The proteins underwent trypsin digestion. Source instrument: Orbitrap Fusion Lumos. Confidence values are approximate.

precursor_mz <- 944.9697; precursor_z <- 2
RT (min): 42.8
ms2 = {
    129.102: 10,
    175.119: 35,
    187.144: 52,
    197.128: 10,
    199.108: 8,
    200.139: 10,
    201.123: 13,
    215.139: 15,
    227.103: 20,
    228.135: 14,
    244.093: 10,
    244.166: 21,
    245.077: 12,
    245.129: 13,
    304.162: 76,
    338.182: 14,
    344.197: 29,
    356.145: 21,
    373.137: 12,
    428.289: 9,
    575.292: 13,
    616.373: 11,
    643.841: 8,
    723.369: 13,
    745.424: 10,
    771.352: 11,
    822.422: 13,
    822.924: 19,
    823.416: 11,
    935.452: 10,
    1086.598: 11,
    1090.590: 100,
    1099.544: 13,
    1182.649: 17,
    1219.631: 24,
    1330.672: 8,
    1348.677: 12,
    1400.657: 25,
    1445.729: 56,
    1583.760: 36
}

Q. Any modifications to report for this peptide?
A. None to report.

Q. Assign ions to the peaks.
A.
mz,ion
175.119,y1 +R
616.373,y5
745.424,y6 +E
1090.590,y9 +PTF
1219.631,y10 +E
1348.677,y11 +E
1445.729,y12 +P
723.369,y12++
215.139,b2 +TI
1330.672,y11-H2O
197.128,b2-H2O
187.144,a2
199.108,int. PT
200.139,int. IN-CO
227.103,int. PE
228.135,int. IN
244.093,int. EN
356.145,int. PEE

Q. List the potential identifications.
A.
- TINDPEEPTFENTLIR	99%

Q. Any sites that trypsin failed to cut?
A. It has none.

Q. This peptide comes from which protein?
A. Peptidase M3 (CTM59_00645, A0A2M8TL77), residues 55 to 70; number of other genes with the same peptide: 11.